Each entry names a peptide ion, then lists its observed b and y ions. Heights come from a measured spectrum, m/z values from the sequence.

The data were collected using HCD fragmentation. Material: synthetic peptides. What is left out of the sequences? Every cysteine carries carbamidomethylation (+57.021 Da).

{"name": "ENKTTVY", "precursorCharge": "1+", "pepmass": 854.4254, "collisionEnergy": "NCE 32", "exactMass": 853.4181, "mz": [244.093, 281.150, 372.188, 473.235, 574.283, 611.340, 673.352], "y": [16, 11, 55, 100, 43, 37, 48], "assignment": ["b2+", "y2+", "b3+", "b4+", "b5+", "y5+", "b6+"]}

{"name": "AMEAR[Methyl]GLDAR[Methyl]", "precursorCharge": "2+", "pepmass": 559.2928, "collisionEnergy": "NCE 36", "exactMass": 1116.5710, "mz": [189.135, 203.085, 260.172, 332.127, 393.733, 403.165, 545.304, 573.281, 858.414, 929.451], "y": [17, 10, 100, 5, 16, 1, 13, 1, 66, 3], "assignment": ["y1+", "b2+", "y2+", "b3+", "y7++", "b4+", "y5+", "b5+", "b8+", "b9+"]}

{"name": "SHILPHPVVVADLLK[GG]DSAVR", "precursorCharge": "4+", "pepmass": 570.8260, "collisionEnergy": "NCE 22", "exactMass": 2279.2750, "mz": [175.119, 225.098, 274.187, 338.182, 343.193, 345.224, 395.214, 432.257, 441.253, 451.266, 451.756, 490.787, 497.961, 508.298, 532.642, 540.322, 547.283, 565.812, 575.840, 578.328, 578.674, 601.330, 610.679, 617.016, 633.354, 646.027, 648.374, 650.865, 669.706, 685.378, 686.069, 689.896, 700.399, 702.728, 746.438, 749.933, 789.421, 798.459, 902.505, 915.515, 1265.700], "y": [10, 28, 5, 8, 13, 6, 46, 18, 12, 7, 25, 5, 2, 38, 67, 5, 76, 6, 6, 2, 31, 2, 13, 23, 100, 3, 10, 5, 6, 28, 45, 98, 11, 5, 45, 4, 42, 16, 5, 3, 2], "assignment": ["y1+", "b2+", "y2+", "b3+", "b6++", "y3+", "y6++", "y4+", "b8++", "b4+", "y7++", "b9++", "b14+++", "y8++", "y14+++", "b10++", "y5+", "y9++", "b11++", "y15+++", "b15+++", "y10++", "y16+++", "b16+++", "b12++", "b17+++", "y17+++", "y11++", "b18+++", "b6+", "y18+++", "b13++", "y12++", "b19+++", "b14++", "y13++", "y6+", "y14++", "y7+", "y16++", "b12+"]}

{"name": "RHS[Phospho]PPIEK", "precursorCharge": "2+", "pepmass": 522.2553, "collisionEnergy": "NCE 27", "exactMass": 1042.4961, "mz": [147.113, 276.155, 294.167, 449.203, 461.166, 486.292, 583.345, 750.343, 768.355, 897.398], "y": [38, 20, 28, 11, 8, 4, 100, 9, 15, 24], "assignment": ["y1+", "y2+", "b2+", "b7++", "b3+", "y4+", "y5+", "y6+", "b6+", "b7+"]}

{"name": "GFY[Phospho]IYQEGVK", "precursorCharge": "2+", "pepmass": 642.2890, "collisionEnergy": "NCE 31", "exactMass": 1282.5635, "mz": [147.113, 205.097, 246.181, 303.203, 432.245, 448.127, 560.304, 561.211, 613.778, 723.367, 836.451, 1079.481], "y": [14, 26, 3, 19, 22, 100, 20, 13, 14, 78, 54, 67], "assignment": ["y1+", "b2+", "y2+", "y3+", "y4+", "b3+", "y5+", "b4+", "y9++", "y6+", "y7+", "y8+"]}

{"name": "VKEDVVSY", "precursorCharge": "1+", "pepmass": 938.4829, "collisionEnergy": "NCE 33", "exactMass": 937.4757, "mz": [182.081, 228.171, 269.113, 357.213, 368.182, 472.240, 571.309, 670.377, 757.409, 839.415], "y": [2, 27, 10, 29, 3, 89, 100, 66, 18, 10], "assignment": ["y1+", "b2+", "y2+", "b3+", "y3+", "b4+", "b5+", "b6+", "b7+", "y7+"]}

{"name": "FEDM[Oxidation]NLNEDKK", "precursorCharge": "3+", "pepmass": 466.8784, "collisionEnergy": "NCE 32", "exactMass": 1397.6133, "mz": [138.108, 147.113, 275.208, 277.118, 317.164, 373.706, 390.235, 392.145, 430.727, 504.245, 519.277, 539.181, 561.758, 626.280, 633.320, 653.224, 746.404, 766.308, 860.447], "y": [6, 29, 75, 27, 3, 5, 29, 28, 6, 19, 35, 18, 32, 21, 100, 30, 21, 3, 28], "assignment": ["y2++", "y1+", "y2+", "b2+", "y5++", "y6++", "y3+", "b3+", "y7++", "y8++", "y4+", "b4+", "y9++", "y10++", "y5+", "b5+", "y6+", "b6+", "y7+"]}

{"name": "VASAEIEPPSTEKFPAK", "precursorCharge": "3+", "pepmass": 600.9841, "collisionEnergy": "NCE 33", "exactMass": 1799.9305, "mz": [147.113, 171.113, 218.150, 258.145, 315.203, 329.182, 458.225, 462.271, 502.774, 551.301, 571.309, 590.366, 615.822, 719.409, 736.885, 772.404, 815.920, 820.456, 851.438, 907.488, 1004.541, 1101.594, 1230.636, 1343.721], "y": [7, 29, 2, 9, 15, 1, 3, 6, 18, 100, 1, 5, 3, 4, 3, 1, 2, 4, 1, 7, 20, 48, 7, 1], "assignment": ["y1+", "b2+", "y2+", "b3+", "y3+", "b4+", "b5+", "y4+", "y9++", "y10++", "b6+", "y5+", "y11++", "y6+", "y13++", "y14++", "y15++", "y7+", "y16++", "y8+", "y9+", "y10+", "y11+", "y12+"]}

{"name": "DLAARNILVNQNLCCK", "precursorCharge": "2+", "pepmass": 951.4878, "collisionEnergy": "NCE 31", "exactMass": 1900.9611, "mz": [307.143, 467.174, 527.294, 580.258, 641.337, 694.301, 754.421, 822.360, 837.432, 867.505, 893.974, 936.403, 966.573, 1035.471, 1080.616, 1148.555, 1208.675, 1322.718, 1435.802], "y": [71, 79, 7, 21, 7, 29, 29, 7, 7, 57, 43, 64, 100, 36, 29, 21, 29, 21, 21], "assignment": ["y2+", "y3+", "b5+", "y4+", "b6+", "y5+", "b7+", "y6+", "y14++", "b8+", "y15++", "y7+", "b9+", "y8+", "b10+", "y9+", "b11+", "b12+", "b13+"]}

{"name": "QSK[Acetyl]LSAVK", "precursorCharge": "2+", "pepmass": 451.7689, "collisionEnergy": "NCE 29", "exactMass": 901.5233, "mz": [147.113, 216.098, 246.181, 317.218, 344.224, 386.203, 387.740, 404.250, 517.334, 657.357, 687.440, 774.472], "y": [70, 5, 27, 21, 15, 4, 7, 100, 66, 2, 22, 19], "assignment": ["y1+", "b2+", "y2+", "y3+", "y6++", "b3+", "y7++", "y4+", "y5+", "b6+", "y6+", "y7+"]}